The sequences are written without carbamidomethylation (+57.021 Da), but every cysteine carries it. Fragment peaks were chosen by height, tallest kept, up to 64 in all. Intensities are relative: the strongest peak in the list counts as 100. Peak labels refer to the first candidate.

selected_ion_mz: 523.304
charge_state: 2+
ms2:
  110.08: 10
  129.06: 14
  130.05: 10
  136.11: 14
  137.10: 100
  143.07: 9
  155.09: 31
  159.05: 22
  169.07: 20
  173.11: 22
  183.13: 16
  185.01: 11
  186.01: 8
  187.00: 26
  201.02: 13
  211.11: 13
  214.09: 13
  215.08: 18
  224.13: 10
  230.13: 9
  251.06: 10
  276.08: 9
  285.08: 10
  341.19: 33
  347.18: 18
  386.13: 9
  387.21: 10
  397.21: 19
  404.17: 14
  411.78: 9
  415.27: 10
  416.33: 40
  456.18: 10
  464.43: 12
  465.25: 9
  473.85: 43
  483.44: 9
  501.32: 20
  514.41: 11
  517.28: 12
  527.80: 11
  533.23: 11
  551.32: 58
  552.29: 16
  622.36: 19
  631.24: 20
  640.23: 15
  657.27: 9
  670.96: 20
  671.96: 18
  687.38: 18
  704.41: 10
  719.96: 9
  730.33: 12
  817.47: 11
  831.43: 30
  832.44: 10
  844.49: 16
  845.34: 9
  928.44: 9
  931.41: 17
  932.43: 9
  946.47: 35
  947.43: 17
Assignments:
y1	155.09
y2	341.19
y4	551.32
y7	831.43
y7(2+)	416.33
y8	946.47
y8(2+)	473.85
b2	215.08
y1-H2O	137.10
a2	187.00
y5 or b7-H2O	687.38
p-H2O(2+)	514.41
W immonium	159.05
y4 iso1	552.29
y7 iso1	832.44
y8 iso1	947.43
Top candidate: VDGSK(+8)PIWK(+8)
Chance of being right: 99%
Modifications: a heavy SILAC label on K5 and a heavy SILAC label on K9; Protein: FMR1-interacting protein NUFIP2 (NUFIP2, Q7Z417); Measured neutral mass: 1044.593 Da

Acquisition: The specimen is from Homo sapiens. The measurements were made on Orbitrap Fusion. Fragment tolerance: 0.5 m/z.